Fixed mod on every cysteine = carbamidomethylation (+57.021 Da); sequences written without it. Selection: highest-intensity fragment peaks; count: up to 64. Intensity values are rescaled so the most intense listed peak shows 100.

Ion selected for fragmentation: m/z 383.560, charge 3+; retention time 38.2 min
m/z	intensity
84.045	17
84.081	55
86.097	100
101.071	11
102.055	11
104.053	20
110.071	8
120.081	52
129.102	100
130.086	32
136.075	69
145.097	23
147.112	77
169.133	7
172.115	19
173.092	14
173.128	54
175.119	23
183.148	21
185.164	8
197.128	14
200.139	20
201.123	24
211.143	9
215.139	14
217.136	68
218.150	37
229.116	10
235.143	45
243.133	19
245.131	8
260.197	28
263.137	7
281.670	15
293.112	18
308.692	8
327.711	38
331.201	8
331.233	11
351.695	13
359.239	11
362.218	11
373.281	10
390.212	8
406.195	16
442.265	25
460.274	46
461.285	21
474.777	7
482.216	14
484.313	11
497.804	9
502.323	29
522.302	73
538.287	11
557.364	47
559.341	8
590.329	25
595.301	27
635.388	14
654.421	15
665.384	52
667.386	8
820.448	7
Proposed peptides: {"TVKNFVELAK": "99%"}
Modifications: none; Formula: C53H89N13O15; Monoisotopic mass: 1147.6601 Da; Share of listed intensity explained: 44%; From protein: Peptidyl-prolyl cis-trans isomerase (A0A7M7GIP1); Position in protein: 60-69; Protein's organism: Nasonia vitripennis; Precursor neutral mass: 1147.658 Da
Fragment ions: 84.045 = immonium E-H2O, 84.081 = immonium K-NH3, 86.097 = immonium L/I, 102.055 = immonium E, 120.081 = immonium F, 129.102 = y1-H2O, 130.086 = y1-NH3, 147.112 = y1, 173.128 = a2, 200.139 = y2-H2O, 201.123 = b2, 218.150 = y2, 331.233 = y3, 390.212 = int(KNF), 442.265 = y4-H2O, 460.274 = y4, 474.777 = y8++, 559.341 = y5, 590.329 = b5, 820.448 = y7

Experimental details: Organism of origin: Nasonia vitripennis. The digestion used trypsin. MS/MS acquired on Q Exactive HF.